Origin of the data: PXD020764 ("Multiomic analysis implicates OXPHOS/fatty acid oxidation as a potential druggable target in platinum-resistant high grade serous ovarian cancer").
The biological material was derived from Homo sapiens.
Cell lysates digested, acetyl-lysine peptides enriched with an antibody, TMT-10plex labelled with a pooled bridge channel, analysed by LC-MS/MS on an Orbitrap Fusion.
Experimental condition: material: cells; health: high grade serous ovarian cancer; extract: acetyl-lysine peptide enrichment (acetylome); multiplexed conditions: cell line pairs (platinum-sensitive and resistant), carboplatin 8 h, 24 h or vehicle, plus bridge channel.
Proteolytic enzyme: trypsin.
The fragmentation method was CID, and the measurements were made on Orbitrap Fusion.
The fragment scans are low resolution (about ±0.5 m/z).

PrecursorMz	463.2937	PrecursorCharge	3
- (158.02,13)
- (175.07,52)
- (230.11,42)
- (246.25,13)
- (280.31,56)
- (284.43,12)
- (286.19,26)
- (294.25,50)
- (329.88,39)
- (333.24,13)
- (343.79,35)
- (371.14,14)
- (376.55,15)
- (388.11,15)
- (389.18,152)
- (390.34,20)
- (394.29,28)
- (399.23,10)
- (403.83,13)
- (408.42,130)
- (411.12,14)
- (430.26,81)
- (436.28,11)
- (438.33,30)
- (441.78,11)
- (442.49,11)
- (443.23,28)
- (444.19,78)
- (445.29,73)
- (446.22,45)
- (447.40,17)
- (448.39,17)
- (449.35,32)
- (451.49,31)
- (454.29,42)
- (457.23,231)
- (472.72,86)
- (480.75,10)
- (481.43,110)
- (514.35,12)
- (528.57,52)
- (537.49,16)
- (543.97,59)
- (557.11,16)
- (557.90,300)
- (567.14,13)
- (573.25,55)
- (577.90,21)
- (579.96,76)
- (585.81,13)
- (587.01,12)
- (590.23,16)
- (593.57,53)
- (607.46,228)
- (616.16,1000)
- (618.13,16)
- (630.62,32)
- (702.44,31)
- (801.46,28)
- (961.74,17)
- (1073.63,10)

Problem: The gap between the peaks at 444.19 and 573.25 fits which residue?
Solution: The spacing comes out at 129.06. That corresponds to glutamate (E), residue mass 129.04.

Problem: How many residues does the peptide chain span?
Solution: Residue count: 7.

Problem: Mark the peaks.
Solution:
y1 175.07
b1++ 294.25
b3++ 408.42
y3 444.19
prec-H2O+++ 457.23
b4++ 472.72
b5++ 557.90
y4 573.25
b6++ 607.46
y5 702.44
y6 801.46

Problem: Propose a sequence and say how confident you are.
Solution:
  (tmt)-K(tmt)VEEK(ac)VR, secure, 99%